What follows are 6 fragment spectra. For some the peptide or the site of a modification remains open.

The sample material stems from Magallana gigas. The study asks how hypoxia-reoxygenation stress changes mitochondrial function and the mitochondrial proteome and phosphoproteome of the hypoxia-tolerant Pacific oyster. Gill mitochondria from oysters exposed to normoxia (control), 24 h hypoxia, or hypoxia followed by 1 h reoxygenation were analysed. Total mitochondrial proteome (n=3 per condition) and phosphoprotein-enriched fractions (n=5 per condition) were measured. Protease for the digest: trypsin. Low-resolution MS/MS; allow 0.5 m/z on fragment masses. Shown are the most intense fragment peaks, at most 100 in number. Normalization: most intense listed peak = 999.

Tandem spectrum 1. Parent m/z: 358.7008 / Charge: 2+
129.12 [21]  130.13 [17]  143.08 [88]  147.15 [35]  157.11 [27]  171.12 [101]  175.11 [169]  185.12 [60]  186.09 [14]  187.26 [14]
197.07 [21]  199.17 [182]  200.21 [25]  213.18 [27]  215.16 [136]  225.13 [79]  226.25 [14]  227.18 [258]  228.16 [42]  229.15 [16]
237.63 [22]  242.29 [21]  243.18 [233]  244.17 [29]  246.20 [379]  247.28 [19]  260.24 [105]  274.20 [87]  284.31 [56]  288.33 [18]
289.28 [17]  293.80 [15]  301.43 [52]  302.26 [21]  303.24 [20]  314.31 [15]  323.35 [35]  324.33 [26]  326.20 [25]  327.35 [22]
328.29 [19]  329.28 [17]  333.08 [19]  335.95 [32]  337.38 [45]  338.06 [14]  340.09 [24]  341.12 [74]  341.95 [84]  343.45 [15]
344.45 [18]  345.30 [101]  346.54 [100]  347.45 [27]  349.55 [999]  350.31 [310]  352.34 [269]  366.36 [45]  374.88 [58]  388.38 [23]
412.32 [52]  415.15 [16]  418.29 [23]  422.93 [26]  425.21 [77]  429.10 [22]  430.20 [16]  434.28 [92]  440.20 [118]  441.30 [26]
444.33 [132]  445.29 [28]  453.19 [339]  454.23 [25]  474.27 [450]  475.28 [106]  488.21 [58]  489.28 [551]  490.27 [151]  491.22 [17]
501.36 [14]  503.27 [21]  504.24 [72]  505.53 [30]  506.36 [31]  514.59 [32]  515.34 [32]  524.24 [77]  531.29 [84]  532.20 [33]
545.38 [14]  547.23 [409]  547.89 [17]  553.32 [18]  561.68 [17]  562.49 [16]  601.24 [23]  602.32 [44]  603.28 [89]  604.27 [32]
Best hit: AAAQEVK - 0.75
Peak identities:
- 349.55: precursor-H2O 2+
- 246.20: y2
- 453.19: b5-H2O
- 143.08: b2
- 147.15: y1
- 503.27: y4

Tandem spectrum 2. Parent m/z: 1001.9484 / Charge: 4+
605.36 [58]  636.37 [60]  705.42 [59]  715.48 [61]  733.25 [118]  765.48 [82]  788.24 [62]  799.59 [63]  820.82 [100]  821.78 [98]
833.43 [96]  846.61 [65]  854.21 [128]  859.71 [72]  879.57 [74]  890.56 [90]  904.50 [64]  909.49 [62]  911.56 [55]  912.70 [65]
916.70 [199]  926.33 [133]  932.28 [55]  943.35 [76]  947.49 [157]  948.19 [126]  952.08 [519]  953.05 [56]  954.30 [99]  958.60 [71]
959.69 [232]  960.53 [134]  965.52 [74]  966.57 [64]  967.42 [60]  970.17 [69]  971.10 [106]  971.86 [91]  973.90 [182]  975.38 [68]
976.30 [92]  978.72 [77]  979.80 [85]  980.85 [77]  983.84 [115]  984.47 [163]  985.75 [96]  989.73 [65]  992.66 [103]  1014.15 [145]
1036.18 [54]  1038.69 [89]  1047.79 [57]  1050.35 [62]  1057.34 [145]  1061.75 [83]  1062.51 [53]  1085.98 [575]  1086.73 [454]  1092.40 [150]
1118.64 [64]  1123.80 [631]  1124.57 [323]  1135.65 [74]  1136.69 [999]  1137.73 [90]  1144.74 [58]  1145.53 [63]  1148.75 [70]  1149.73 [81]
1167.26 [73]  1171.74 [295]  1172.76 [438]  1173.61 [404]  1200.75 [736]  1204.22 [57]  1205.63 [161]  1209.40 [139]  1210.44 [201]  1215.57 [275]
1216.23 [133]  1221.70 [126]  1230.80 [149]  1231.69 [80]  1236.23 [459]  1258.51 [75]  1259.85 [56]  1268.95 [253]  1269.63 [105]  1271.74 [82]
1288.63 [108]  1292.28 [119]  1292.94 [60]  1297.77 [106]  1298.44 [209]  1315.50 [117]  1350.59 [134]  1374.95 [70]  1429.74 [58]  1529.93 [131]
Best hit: no confident match

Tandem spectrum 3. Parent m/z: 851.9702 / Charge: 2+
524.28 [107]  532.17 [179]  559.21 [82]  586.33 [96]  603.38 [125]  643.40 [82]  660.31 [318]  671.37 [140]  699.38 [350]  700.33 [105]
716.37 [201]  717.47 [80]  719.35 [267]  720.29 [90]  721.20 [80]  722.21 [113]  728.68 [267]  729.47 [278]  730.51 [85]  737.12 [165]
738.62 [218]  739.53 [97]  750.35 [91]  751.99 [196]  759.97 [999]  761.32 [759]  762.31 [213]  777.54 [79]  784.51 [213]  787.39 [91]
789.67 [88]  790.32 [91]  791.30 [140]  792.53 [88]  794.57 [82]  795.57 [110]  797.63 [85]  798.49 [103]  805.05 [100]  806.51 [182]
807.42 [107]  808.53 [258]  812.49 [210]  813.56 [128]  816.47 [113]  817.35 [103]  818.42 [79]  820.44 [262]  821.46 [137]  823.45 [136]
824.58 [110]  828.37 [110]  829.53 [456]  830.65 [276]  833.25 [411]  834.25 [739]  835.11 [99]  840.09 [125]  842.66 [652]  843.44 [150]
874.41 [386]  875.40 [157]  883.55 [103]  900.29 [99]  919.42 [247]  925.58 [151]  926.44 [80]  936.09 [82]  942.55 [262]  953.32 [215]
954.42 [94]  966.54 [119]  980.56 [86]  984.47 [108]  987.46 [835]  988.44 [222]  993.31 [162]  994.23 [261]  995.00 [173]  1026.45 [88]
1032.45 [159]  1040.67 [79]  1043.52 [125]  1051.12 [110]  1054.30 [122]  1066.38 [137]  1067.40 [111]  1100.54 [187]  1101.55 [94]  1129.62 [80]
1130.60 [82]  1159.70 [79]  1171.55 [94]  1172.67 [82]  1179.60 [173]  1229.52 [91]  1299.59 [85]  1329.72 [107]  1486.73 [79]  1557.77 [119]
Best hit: no peptide assigned

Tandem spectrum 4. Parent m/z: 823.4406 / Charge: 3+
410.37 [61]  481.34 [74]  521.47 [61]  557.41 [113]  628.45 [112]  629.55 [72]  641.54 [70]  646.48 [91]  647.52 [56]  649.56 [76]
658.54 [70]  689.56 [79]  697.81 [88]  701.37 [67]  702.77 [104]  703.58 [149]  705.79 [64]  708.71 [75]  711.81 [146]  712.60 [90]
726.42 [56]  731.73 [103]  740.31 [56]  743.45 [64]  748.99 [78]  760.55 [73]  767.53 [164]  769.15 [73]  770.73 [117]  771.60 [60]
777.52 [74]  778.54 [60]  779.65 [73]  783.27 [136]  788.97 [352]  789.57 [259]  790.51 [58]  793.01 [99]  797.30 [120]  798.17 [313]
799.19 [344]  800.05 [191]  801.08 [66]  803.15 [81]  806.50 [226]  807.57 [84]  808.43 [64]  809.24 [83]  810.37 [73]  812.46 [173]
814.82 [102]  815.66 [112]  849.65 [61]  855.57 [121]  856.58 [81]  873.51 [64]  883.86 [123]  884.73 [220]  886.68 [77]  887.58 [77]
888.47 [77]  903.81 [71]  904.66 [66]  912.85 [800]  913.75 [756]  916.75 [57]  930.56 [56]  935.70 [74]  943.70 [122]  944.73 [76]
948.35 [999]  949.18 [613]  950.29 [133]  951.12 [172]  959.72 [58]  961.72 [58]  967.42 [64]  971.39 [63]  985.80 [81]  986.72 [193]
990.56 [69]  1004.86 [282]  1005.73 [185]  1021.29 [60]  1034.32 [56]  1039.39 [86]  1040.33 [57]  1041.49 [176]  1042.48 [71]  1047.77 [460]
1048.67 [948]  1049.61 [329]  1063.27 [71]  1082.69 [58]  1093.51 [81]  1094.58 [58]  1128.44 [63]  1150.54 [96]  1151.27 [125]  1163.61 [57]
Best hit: unassigned

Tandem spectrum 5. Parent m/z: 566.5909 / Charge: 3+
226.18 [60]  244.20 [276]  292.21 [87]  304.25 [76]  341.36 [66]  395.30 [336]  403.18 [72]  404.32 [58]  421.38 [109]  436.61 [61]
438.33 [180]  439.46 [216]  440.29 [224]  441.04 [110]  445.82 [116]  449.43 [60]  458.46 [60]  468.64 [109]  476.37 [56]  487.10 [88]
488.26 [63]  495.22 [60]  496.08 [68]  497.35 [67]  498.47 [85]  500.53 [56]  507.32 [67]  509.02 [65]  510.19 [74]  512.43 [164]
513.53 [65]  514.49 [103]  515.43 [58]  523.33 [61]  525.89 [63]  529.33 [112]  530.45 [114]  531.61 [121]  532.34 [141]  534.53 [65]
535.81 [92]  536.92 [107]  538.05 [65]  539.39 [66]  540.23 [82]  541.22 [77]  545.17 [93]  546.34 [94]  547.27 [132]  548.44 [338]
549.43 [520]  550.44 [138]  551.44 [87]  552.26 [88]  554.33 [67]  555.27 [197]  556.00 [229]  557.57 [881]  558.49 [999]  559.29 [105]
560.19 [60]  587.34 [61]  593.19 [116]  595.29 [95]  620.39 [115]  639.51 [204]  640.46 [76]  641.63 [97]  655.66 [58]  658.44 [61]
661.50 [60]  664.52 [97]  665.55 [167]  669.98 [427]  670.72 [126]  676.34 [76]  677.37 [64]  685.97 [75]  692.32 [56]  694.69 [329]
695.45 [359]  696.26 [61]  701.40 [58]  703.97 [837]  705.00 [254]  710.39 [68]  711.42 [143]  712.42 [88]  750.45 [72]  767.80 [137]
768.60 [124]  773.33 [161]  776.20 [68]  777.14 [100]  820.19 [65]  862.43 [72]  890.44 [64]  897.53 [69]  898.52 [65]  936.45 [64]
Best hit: YKEAKEEDENWEK - 0.55
Peak identities:
- 703.97: y11 2+
- 639.51: y10 2+
- 620.39: b5
- 421.38: b3
- 292.21: b2

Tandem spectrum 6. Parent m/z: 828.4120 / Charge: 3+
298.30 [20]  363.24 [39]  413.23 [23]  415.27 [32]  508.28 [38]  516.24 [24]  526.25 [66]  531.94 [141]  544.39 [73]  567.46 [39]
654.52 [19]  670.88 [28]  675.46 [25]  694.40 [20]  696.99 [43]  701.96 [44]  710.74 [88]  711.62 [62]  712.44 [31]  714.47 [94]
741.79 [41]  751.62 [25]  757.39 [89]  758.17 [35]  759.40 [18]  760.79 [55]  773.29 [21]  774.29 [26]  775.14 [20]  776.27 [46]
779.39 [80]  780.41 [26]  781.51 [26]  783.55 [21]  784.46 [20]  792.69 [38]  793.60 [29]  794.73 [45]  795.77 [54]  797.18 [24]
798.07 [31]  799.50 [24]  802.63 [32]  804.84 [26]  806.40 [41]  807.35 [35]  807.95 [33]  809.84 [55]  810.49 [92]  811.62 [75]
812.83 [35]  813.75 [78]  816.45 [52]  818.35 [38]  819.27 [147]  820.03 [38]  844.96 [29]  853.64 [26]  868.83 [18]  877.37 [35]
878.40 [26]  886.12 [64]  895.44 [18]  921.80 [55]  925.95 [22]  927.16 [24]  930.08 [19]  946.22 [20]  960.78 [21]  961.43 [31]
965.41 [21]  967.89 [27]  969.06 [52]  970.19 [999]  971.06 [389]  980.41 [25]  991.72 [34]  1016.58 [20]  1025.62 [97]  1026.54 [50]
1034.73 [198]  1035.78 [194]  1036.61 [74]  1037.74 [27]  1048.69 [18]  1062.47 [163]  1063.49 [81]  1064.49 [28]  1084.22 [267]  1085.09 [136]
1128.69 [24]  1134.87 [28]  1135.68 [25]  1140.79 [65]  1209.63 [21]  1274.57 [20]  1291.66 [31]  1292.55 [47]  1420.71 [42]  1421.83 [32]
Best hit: unassigned